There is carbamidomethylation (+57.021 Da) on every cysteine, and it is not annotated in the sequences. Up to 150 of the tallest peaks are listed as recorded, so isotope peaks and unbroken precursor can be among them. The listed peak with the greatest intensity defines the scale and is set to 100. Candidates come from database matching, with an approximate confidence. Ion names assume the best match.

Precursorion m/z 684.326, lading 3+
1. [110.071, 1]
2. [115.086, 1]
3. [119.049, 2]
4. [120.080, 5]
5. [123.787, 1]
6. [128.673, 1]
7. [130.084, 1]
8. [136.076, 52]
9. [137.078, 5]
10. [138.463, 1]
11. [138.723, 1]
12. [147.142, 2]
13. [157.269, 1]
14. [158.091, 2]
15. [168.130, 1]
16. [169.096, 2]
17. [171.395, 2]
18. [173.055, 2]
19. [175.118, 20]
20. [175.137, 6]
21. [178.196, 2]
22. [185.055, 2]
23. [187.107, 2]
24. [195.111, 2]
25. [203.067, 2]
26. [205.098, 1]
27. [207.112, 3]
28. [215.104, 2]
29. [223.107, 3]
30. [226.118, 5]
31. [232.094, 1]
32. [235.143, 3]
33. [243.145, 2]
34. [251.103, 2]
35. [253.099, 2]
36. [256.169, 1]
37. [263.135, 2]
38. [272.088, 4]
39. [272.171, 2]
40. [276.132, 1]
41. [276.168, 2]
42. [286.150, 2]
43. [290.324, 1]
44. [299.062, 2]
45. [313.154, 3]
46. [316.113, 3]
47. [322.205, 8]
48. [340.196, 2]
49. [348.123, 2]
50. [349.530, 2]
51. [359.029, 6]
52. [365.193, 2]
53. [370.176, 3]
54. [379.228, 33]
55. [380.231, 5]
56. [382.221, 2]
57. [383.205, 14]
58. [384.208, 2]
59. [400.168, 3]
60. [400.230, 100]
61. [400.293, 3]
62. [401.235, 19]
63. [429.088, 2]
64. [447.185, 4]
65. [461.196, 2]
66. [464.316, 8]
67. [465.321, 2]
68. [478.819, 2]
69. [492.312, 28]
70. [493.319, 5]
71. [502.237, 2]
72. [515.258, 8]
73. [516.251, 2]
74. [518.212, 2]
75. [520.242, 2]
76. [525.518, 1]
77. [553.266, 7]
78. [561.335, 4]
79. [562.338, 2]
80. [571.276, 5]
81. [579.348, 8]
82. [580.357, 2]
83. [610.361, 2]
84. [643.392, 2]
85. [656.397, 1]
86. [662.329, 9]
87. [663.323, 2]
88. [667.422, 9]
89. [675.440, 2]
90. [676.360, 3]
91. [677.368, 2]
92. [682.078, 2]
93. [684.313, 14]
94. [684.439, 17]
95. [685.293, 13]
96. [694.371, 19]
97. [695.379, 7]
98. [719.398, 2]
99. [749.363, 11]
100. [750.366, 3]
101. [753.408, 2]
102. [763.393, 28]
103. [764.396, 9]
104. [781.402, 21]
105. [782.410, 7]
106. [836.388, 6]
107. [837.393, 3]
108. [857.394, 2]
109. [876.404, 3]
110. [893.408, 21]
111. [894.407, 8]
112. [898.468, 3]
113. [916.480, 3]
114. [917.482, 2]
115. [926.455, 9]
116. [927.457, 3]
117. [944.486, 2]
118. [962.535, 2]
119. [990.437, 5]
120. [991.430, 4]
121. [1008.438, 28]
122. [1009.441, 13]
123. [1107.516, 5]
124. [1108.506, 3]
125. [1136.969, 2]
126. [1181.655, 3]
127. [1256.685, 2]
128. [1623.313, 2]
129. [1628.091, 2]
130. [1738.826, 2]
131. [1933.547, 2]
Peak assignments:
175.118 → y1+ +R
400.230 → y3+ +PQ
515.258 → y4+ +D
662.329 → y5+ +F
749.363 → y6+ +S
836.388 → y7+ +S
893.408 → y8+ +G
1008.438 → y9+ +D
1107.516 → y10+ +V
175.137 → b2+ +[Dimethyl:2H(4)]-AA
322.205 → b3+ +F
379.228 → b4+ +G
492.312 → b5+ +I
579.348 → b6+ +S
694.371 → b7+ +D
781.402 → b8+ +S
158.091 → y1-NH3+
286.150 → y2-NH3+
382.221 → y3-H2O+
383.205 → y3-NH3+
990.437 → y9-H2O+
561.335 → b6-H2O+
676.360 → b7-H2O+
763.393 → b8-H2O+
926.455 → b9-H2O+
147.142 → a2+
464.316 → a5+
753.408 → a8+
173.055 → internal DG
185.055 → internal SD-H2O
187.107 → internal VD-CO
203.067 → internal SD
205.098 → internal FG
215.104 → internal VD
223.107 → internal SY-CO
226.118 → internal PQ
232.094 → internal GSS
251.103 → internal SY
276.132 → internal AFG
447.185 → internal SFDP
120.080 → imm(F)
136.076 → imm(Y)
137.078 → imm(Y) isotope
380.231 → b4+ isotope
384.208 → y3-NH3+ isotope
401.235 → y3+ isotope
465.321 → a5+ isotope
493.319 → b5+ isotope
562.338 → b6-H2O+ isotope
677.368 → b7-H2O+ isotope
695.379 → b7+ isotope
750.366 → y6+ isotope
764.396 → b8-H2O+ isotope
782.410 → b8+ isotope
837.393 → y7+ isotope
894.407 → y8+ isotope
927.457 → b9-H2O+ isotope
1009.441 → y9+ isotope
Proposed peptide: [Dimethyl:2H(4)]-AAFGISDSYVDGSSFDPQR
Reliability: 0.90
Modified residues: a deuterated dimethyl label on the N-terminus
Chemical formula: C90H127[2H]4N23O32
Monoisotopic mass: 2049.9582 Da
Intensity explained: 75%
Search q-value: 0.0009
Protein: Serine/arginine repetitive matrix protein 2 (Srrm2, Q8BTI8)
Residues: 137-155
Protein's organism: Mus musculus
Stretches of unproven order: A1-A2, P17-Q18

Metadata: The sample was taken from Mus musculus. The study asks which neuronal proteins are proteolytically processed during glutamate-induced excitotoxicity, using N-terminomics (TAILS) on cultured mouse cortical neurons. Untreated neurons and neurons treated with 100 µM glutamate, with or without 20 µM calpeptin, for 30 or 240 min were differentially dimethyl-labelled and combined 1:1, in three biological replicates. These runs appear to be fractions of a calpeptin plus glutamate, 240 min, replicate 3 mix. Experimental condition: strain: C57BL/6; material: primary cortical neurons (embryonic, 7 days in vitro); medium: neurobasal medium with B27; extract: N-terminal peptide enrichment (TAILS); fraction: fraction 1. Protein cleavage by trypsin. Fragment spectra were generated by HCD and measured on LTQ Orbitrap.